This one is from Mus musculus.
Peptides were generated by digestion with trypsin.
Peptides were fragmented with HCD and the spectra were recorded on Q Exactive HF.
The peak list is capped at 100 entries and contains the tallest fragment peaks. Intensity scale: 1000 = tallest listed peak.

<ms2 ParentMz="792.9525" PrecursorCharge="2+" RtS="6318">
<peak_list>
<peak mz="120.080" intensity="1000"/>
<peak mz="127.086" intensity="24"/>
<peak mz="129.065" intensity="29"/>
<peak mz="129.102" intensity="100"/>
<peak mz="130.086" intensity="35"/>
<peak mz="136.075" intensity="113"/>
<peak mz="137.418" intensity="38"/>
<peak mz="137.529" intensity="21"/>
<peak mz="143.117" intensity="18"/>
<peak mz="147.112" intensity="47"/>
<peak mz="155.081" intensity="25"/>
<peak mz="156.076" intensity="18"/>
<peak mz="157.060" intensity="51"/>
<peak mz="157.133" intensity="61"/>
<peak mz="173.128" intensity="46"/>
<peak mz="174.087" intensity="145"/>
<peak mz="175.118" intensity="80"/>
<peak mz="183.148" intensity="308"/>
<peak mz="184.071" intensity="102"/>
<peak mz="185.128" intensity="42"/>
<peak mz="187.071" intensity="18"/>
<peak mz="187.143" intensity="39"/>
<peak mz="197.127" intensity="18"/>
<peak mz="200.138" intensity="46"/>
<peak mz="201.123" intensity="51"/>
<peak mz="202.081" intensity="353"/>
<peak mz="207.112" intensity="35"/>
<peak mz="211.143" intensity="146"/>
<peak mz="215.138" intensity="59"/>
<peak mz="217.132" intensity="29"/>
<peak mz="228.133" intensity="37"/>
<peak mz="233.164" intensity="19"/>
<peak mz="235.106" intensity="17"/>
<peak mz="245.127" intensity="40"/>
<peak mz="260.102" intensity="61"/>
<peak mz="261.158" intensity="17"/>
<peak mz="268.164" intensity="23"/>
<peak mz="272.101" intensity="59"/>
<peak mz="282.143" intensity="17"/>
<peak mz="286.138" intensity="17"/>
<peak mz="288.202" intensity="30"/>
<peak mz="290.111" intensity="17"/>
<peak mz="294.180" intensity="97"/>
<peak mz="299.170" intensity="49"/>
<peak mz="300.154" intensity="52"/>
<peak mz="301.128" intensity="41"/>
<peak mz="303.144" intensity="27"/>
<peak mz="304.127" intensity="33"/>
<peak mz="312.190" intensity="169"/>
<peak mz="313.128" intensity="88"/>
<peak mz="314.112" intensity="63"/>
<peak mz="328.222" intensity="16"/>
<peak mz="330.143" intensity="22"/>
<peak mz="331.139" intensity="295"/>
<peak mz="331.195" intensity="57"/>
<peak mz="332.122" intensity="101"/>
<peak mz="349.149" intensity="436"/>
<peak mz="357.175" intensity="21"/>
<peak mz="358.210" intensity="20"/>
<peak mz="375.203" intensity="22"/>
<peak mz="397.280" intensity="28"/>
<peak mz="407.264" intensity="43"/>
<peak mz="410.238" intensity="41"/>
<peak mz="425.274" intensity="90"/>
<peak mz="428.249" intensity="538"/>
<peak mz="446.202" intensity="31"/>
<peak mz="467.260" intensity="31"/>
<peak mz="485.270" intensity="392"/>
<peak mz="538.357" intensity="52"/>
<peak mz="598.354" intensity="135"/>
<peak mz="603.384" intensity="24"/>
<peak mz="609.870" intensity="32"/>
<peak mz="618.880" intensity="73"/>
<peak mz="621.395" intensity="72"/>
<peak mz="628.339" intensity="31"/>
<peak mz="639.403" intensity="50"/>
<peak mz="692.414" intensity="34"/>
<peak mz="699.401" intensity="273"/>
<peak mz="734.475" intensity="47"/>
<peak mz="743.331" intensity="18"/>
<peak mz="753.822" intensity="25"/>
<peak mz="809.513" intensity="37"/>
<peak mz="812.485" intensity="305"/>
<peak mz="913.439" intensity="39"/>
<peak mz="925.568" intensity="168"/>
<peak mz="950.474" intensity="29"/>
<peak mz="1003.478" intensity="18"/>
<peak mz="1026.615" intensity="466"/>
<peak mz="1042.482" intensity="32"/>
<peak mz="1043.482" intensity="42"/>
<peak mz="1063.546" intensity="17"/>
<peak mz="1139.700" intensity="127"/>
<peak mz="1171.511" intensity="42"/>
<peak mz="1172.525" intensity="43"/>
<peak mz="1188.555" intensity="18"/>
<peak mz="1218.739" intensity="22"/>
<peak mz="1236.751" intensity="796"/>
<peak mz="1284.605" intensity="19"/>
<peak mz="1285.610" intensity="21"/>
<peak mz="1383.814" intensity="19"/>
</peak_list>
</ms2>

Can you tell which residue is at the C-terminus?
Lysine, written K.

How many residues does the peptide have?
Peptide length = 15 residues.

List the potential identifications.
NSFPITIITLGPPSK
Estimated confidence: 0.99

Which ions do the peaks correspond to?
- y1+, 147.112
- y3+, 331.195
- y4+, 428.249
- y5+, 485.270
- y6+, 598.354
- y7+, 699.401
- y8+, 812.485
- y9+, 925.568
- y10+, 1026.615
- y11+, 1139.700
- y12+, 1236.751
- y12++, 618.880
- y13+, 1383.814
- y13++, 692.414
- b2+, 202.081
- b3+, 349.149
- b4+, 446.202
- y1-H2O+, 129.102
- y1-NH3+, 130.086
- y4-H2O+, 410.238
- y5-H2O+, 467.260
- y12-H2O+, 1218.739
- y12-H2O++, 609.870
- b2-H2O+, 184.071
- b3-H2O+, 331.139
- b3-NH3+, 332.122
- a2+, 174.087
- int. GP-CO, 127.086
- int. GP, 155.081
- int. PI-CO, 183.148
- int. IT-CO, 187.143
- int. IT-H2O, 197.127
- int. SF-CO, 207.112
- int. PI, 211.143
- int. IT, 215.138
- int. FP-CO, 217.132
- int. SF, 235.106
- int. FP, 245.127
- int. LGP, 268.164
- int. PPS, 282.143
- int. PIT-H2O, 294.180
- int. PIT, 312.190
- int. ITI, 328.222
- int. FPI, 358.210
- int. PITI, 425.274
- int. PITII, 538.357
- int. PITIIT, 639.403
- immonium F, 120.080

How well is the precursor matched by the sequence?
Theoretical m/z 792.9534; mass error -1.2 ppm.

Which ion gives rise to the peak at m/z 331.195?
Ion: y3+. m/z: 331.195. Corresponds to the last 3 residues (PSK), charge 1+.

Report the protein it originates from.
Titin (Ttn, A2ASS6), residues 29434 to 29448.